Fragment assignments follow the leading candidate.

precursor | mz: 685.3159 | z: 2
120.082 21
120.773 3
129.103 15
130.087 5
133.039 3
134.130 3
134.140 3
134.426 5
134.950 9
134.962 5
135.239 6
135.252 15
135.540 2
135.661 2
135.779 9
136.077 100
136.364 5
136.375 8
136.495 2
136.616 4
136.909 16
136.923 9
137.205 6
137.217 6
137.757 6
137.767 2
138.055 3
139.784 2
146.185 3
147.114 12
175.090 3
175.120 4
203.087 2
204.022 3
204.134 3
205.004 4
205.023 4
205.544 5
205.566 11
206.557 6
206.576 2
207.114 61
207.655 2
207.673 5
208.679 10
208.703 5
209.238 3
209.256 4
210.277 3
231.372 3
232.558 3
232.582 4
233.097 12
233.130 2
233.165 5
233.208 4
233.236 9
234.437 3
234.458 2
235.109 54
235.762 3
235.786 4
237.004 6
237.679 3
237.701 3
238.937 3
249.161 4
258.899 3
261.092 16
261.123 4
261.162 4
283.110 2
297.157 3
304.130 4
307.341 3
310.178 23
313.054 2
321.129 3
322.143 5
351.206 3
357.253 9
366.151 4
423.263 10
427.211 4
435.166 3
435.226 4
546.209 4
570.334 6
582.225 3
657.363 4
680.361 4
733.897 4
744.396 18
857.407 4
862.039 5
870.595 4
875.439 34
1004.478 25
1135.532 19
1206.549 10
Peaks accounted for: 147.114 [y(1) +K] | 310.178 [y(2) +Y] | 423.263 [y(3) +I] | 570.334 [y(4) +F] | 657.363 [y(5) +S] | 744.396 [y(6) +S] | 875.439 [y(7) +M] | 1004.478 [y(8) +E] | 1135.532 [y(9) +M] | 1206.549 [y(10) +A] | 235.109 [b(2) +YA] | 366.151 [b(3) +M] | 129.103 [y(1)-H2O] | 130.087 [y(1)-NH3] | 207.114 [a(2)] | 175.090 [int. AM-CO] | 203.087 [int. AM] | 233.097 [int. ME-CO] | 233.165 [int. FI-CO] | 261.092 [int. ME] | 261.162 [int. FI] | 304.130 [int. SSF-H2O] | 322.143 [int. SSF] | 435.226 [int. SSFI] | 120.082 [immonium F] | 136.077 [immonium Y]
Sequence: YAMEMSSFIYK (confidence 99%)
Modified residues: none; Elemental formula: C63H92N12O18S2; Precursor mass error: +5.7 ppm; Share of listed intensity explained: 59%; Backbone bonds with an ion: 10 of 10; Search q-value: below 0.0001; Precursor neutral mass: 1368.617 Da

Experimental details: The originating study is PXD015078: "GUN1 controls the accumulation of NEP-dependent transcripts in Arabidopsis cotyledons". Derived from Arabidopsis thaliana. Sample conditions: strain: Col-0; genotype: wild type; material: seedlings (cotyledons); treatment: lincomycin; time: 6 days after sowing; extract: soluble protein fraction. The digest was prepared with trypsin. The mass spectrometer was Q Exactive.